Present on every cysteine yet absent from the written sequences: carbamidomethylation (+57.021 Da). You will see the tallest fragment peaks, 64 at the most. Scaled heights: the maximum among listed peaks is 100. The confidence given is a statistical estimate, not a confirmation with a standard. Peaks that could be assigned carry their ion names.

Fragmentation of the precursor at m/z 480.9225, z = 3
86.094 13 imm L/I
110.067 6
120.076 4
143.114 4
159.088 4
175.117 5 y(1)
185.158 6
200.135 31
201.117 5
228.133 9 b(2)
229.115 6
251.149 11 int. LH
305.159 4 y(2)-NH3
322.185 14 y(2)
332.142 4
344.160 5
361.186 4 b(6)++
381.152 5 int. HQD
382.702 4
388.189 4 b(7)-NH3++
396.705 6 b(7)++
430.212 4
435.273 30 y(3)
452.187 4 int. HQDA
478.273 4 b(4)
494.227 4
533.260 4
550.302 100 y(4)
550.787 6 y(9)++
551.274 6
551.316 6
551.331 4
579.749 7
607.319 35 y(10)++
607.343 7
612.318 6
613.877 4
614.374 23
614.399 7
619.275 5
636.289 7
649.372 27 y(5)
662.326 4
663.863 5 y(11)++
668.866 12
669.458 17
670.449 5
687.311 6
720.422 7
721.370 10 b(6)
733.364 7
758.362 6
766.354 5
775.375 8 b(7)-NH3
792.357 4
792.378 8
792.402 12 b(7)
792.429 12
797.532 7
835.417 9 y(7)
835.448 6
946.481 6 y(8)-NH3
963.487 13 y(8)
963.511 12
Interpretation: NLLHQDAVDLFR [very strong]
Molecular formula: C64H101N19O19; Calculated monoisotopic mass: 1439.7521 Da; Explained intensity: 55%; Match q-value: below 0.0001; Residues whose order the peaks leave open: none

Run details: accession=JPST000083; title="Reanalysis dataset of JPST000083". The sample originates from Homo sapiens. Recorded for this sample: strain: 414C2 induced pluripotent stem cell line; material: cells. Digestion protease: trypsin. Source instrument: TripleTOF 5600.